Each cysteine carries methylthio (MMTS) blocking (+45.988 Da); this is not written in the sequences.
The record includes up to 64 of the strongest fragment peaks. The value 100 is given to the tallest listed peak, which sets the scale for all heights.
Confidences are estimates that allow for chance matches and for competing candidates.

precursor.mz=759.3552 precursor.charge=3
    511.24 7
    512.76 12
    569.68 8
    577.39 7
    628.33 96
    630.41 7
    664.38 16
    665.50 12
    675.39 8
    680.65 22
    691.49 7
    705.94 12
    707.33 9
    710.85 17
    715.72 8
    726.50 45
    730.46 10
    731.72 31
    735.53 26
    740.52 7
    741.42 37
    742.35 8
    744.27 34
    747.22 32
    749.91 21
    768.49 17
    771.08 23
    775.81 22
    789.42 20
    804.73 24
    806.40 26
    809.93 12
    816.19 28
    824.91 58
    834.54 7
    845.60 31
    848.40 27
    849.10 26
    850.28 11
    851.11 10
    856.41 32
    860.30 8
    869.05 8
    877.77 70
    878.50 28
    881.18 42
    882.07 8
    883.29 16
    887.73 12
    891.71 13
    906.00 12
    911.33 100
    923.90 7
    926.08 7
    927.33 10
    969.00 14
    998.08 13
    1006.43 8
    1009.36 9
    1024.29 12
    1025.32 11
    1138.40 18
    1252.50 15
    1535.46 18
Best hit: FSLYFMGYENPADIPTDPAK
Confidence: 99%
Alternative assignments: none close
Mods: none
Calculated monoisotopic mass: 2275.0507 Da
Precursor error: -3.1 ppm
Intensity explained: 36%
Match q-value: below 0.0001
Source protein: Lactoylglutathione lyase (BEMITA_LOCUS8067, A0A9P0F5S8)
Protein positions: 64-83
Protein's organism: Bemisia tabaci
Observed mass: 2275.044 Da
Residues the ladder does not order: F1-Y4, P15-T16, D17-K20
Explained peaks:
m/z 511.24: b4
m/z 512.76: y10++
m/z 569.68: y11++ or b9++
m/z 628.33: y6
m/z 630.41: a5
m/z 675.39: b11++
m/z 710.85: b12++
m/z 715.72: y13++
m/z 735.53: y14-H2O++
m/z 741.42: y7
m/z 742.35: y7 13C
m/z 744.27: y14++
m/z 768.49: b13++
m/z 789.42: b6
m/z 809.93: y15++
m/z 824.91: b14++
m/z 856.41: y8
m/z 883.29: y16++
m/z 923.90: b16++
m/z 927.33: y9
m/z 1009.36: b8
m/z 1138.40: b9
m/z 1252.50: b10

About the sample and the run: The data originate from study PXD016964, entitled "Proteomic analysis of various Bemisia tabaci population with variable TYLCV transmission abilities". Taxon: Bemisia tabaci. The sample: material: whole adult insects; medium: cotton seedlings. Peptides were generated by digestion with trypsin. Spectra were acquired on LTQ Orbitrap Velos. MS2 resolution: low (0.5 m/z tolerance).